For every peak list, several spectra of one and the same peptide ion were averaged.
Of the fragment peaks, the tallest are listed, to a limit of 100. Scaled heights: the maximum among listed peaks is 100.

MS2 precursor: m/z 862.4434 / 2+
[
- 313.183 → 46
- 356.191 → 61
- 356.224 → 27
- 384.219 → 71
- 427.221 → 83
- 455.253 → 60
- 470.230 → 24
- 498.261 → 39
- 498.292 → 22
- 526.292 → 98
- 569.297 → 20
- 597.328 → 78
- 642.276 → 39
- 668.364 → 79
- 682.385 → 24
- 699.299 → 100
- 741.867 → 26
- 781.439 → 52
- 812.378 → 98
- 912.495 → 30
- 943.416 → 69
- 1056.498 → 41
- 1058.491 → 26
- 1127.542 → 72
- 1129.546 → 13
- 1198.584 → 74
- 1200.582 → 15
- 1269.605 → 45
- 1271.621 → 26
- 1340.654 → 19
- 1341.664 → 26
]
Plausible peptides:
1) VAAAAAAAALMLGGDDAHK, 99%
Chemical formula: C73H122N22O24S | Theoretical neutral mass: 1722.8723 Da
Matched peaks: y7 at 699.299 | b7 at 526.292 | y8 at 812.378 | b9 at 668.364 | b8 at 597.328 | y12 at 1198.584 | y11 at 1127.542 | b5 at 384.219 | y9 at 943.416 | b6 at 455.253 | b10 at 781.439 | b4 at 313.183 | y13 at 1269.605 | y10 at 1056.498 | y6 at 642.276 | b11 at 912.495 | a5 at 356.224 | y14 M+1 at 1341.664 | y16++ at 741.867 | y4 at 470.230 | a7 at 498.292 | y14 at 1340.654

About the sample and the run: This sample is of Zea mays origin. Acquired with CID fragmentation.